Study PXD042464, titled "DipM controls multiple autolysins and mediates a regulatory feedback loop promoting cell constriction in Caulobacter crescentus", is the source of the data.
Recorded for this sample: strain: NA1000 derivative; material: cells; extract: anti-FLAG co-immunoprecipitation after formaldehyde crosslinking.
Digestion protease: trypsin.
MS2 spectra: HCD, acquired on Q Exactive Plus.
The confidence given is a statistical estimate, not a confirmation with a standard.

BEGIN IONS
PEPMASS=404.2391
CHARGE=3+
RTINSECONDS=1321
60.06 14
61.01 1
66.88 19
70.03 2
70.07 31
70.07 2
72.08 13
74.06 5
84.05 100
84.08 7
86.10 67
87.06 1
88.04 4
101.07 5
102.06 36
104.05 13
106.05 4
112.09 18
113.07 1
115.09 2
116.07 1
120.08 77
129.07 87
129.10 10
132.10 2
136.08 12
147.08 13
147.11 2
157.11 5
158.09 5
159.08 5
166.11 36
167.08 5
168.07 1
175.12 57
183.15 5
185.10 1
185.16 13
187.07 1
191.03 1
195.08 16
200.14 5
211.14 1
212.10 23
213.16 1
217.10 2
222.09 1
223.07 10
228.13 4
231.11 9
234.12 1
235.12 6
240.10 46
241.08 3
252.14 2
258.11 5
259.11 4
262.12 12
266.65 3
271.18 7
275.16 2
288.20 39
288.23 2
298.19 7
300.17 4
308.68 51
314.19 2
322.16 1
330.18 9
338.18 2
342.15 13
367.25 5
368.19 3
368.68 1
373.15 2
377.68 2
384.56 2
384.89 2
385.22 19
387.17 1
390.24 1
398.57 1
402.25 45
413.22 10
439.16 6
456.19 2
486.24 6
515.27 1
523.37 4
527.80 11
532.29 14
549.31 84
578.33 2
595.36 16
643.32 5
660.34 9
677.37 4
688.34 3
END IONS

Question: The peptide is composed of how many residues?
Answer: It contains 10 residues.

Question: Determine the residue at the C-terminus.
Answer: Arginine (R).

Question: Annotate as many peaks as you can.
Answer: 70.07 [P immonium], 86.10 [L/I immonium], 88.04 [D immonium], 112.09 [R-NH3 immonium], 157.11 [y1-H2O], 158.09 [y1-NH3], 166.11 [y2 2+], 175.12 [y1], 252.14 [y4 2+], 300.17 [y5-NH3 2+], 308.68 [y5 2+], 314.19 [y2-NH3], 367.25 [b3], 398.57 [precursor-NH3 3+], 486.24 [y4-NH3], 527.80 [y9 2+], 578.33 [b5-NH3], 595.36 [b5]

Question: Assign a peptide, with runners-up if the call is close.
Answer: RPILDLGDRR
Probability correct: 99%

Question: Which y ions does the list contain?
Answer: y1, y2, y4, y5 and y9.

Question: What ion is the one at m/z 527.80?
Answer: Peak m/z 527.80 -> y9 2+: the last 9 residues (PILDLGDRR), charge 2+.

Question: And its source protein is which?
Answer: Spx/MgsR-related protein (CCNA_01714, A0A0H3CA40), residues 92 to 101.

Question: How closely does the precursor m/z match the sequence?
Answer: We calculate m/z 404.2387, so the error is +1.0 ppm.